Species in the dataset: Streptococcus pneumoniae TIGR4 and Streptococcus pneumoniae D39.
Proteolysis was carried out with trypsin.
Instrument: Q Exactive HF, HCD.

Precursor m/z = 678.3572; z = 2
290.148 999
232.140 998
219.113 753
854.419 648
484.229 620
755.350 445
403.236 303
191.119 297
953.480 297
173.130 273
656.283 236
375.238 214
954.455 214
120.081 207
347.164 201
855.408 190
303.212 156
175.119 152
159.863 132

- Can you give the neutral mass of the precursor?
  Result 1354.700 Da; calc: (m/z − 1.00728) × 2.

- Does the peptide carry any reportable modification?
  Yes, the peptide is modified: deamidation on N11.

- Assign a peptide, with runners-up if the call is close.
  FAALVVVGDHN(deam)GR (almost certain)

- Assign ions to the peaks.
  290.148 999 b3
232.140 998 y2
219.113 753 b2
854.419 648 y8
484.229 620 y4
755.350 445 y7
403.236 303 b4
191.119 297 a2
953.480 297 y9
173.130 273 ?
656.283 236 y6
375.238 214 a4
954.455 214 ?
120.081 207 imm(F)
347.164 201 y3
855.408 190 ?
303.212 156 ?
175.119 152 y1
159.863 132 ?

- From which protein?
  Small ribosomal subunit protein uS5 (rpsE, Q04ML9, Streptococcus pneumoniae), residues 32 to 44.